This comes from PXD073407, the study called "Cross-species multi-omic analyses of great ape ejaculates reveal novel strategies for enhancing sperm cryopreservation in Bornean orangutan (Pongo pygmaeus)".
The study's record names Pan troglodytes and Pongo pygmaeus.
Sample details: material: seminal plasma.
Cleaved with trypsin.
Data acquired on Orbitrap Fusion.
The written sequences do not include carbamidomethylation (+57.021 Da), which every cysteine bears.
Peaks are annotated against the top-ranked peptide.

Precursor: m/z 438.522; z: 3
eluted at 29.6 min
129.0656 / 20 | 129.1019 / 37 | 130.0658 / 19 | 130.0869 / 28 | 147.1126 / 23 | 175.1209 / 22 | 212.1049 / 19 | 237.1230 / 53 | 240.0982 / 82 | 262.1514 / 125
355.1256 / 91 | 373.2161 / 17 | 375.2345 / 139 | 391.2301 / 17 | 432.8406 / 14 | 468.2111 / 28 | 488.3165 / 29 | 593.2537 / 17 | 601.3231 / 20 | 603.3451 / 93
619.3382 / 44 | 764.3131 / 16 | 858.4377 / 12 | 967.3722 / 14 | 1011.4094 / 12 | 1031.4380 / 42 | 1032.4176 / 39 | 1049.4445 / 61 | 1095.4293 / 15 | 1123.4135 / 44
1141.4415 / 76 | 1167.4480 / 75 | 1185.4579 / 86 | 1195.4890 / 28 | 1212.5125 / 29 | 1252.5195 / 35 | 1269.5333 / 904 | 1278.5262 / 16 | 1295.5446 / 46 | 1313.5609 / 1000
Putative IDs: no confident match